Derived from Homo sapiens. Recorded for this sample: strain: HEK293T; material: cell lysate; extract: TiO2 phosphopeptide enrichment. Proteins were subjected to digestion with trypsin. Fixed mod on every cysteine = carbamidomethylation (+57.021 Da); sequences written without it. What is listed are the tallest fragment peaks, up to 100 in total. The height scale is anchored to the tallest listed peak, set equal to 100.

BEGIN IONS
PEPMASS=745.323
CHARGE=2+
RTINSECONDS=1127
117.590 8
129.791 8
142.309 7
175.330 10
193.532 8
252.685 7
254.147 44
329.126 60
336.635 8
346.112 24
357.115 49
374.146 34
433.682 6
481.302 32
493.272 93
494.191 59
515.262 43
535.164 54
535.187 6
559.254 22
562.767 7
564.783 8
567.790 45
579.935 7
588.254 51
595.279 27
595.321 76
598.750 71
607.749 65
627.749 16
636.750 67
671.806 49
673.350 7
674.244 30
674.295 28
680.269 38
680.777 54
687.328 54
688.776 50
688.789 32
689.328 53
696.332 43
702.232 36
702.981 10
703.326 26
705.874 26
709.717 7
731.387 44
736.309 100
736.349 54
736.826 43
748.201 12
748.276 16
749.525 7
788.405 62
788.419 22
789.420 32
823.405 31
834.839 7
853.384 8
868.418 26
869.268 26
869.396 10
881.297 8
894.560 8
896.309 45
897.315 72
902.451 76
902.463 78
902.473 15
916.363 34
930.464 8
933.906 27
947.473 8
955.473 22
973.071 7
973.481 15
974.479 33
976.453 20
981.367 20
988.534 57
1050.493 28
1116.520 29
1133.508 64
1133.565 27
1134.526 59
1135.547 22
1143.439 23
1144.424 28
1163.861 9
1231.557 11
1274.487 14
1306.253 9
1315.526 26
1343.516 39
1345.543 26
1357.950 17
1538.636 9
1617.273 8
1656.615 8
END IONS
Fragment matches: 329.126: a2+, 357.115: b2+, 493.272: y4+, 627.749: b10-H2O++, 636.750: b10++, 680.269: y11-NH3++, 680.777: y11-NH3++ isotope, 688.776: y11++, 696.332: precursor-H3PO4++, 702.232: b5+, 731.387: y6+, 736.309: precursor-H2O++, 788.405: y7+, 896.309: b7+, 902.451: y8+, 955.473: y9-H2O+, 973.481: y9+, 1133.508: y10+, 1144.424: b9+, 1315.526: a11+, 1343.516: b11+
Candidate: LY(ph)CANGHTFQAK 99%
Formula: C62H93N18O21PS | Calculated mass: 1488.6221 Da | Share of listed intensity explained: 33% | Bond coverage: 11 of 11 | Protein match: Protein kinase C iota type (PRKCI, P41743) | Protein's organism: Homo sapiens | Stretches of unproven order: none